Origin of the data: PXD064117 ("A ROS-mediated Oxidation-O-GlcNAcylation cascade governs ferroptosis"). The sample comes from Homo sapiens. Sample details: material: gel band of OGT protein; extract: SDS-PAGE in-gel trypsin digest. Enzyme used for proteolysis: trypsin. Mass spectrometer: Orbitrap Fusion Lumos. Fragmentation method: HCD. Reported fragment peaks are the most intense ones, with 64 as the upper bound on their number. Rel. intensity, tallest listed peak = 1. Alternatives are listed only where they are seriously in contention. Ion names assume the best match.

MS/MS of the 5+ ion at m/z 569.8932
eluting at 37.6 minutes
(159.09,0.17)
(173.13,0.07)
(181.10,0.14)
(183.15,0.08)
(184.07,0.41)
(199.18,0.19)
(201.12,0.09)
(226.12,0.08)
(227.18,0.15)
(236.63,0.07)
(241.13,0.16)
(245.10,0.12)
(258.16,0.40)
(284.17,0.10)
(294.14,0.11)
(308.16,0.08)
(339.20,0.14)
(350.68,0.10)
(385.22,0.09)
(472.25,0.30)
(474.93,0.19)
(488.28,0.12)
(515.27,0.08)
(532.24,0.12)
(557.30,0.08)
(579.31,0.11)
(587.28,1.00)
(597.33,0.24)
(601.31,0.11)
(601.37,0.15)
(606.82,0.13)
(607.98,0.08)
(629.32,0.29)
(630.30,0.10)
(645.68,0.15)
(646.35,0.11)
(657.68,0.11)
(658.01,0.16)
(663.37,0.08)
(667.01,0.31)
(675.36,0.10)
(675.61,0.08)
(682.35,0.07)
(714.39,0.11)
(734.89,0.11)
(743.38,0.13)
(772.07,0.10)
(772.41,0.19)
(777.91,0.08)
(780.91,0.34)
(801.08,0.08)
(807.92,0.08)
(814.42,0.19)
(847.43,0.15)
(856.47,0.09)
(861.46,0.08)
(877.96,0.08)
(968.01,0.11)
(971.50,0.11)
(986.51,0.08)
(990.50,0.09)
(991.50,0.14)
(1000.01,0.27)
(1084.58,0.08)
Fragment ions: 284.17 y2 +HK, 385.22 y3 +T, 472.25 y4 +S, 236.63 y4(2+), 587.28 y5 +D, 294.14 y5(2+), 350.68 y6(2+) +L, 847.43 y7 +F, 780.91 y13(2+), 772.07 y19(3+), 801.08 y20(3+) +S, 245.10 b2 +M[+15.9949]P, 532.24 b5 +SLS, 629.32 b16(3+), 1000.01 b17(2+) +L, 667.01 b17(3+), 682.35 y6-18, 772.41 y13-17(2+), 986.51 y16-17(2+), 181.10 b2-64, 991.50 b17-17(2+), 173.13 int SL-28, 201.12 int SL, 601.31 int PSRPY, 714.39 int PSRPYL, 159.09 W immonium
Putative peptide: M[+15.9949]PSLSPIDKNWPSRPYLFLDSTHK
Probability: 90%
Lower-ranked matches: none
Modified residues: oxidation on M1 | Calculated monoisotopic mass: 2844.4269 Da | Matched intensity: 49% | Source protein: Unconventional myosin-Ib (MYO1B, O43795)